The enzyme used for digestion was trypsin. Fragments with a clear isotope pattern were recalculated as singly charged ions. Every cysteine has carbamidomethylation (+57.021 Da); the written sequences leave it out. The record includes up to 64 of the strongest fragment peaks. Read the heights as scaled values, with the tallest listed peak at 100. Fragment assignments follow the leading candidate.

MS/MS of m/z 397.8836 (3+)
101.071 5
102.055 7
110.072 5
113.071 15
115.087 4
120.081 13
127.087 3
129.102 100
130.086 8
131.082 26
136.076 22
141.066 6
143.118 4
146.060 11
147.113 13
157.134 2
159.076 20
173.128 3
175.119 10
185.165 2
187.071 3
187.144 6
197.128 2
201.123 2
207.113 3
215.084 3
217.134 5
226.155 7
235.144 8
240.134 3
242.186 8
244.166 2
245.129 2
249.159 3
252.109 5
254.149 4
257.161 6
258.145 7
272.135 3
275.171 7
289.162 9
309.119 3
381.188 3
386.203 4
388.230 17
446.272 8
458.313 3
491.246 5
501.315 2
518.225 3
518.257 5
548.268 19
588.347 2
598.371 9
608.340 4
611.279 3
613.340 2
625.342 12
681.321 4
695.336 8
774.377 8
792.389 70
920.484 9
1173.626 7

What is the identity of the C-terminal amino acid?
Lysine [K].

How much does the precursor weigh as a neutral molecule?
The m/z less the proton mass (1.00728), all multiplied by 3, is 1190.629 Da.

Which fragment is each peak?
147.113 [y1+ +K], 275.171 [y2+ +Q], 491.246 [y4+ +SE], 548.268 [y5+ +G], 695.336 [y6+ +F], 792.389 [y7+ +P], 920.484 [y8+ +K], 159.076 [b2+ +GT], 249.159 [b5++ +LKP], 129.102 [y1-H2O+], 130.086 [y1-NH3+], 257.161 [y2-H2O+], 258.145 [y2-NH3+], 386.203 [y3-H2O+], 774.377 [y7-H2O+], 141.066 [b2-H2O+], 254.149 [b3-H2O+], 131.082 [a2+], 244.166 [a3+], 518.225 [int. PFGSE], 101.071 [imm(Q)], 102.055 [imm(E)], 120.081 [imm(F)]

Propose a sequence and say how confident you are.
GTLKPFGSEQK 0.99

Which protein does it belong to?
Titin (LOC104218754, A0A1U7VRP7, Nicotiana sylvestris), residues 3716 to 3726 (not unique: other genes encoding it, 2).

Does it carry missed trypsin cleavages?
No site was missed.

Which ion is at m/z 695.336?
m/z 695.336 corresponds to y6+, i.e. the last 6 residues (FGSEQK), charge 1+.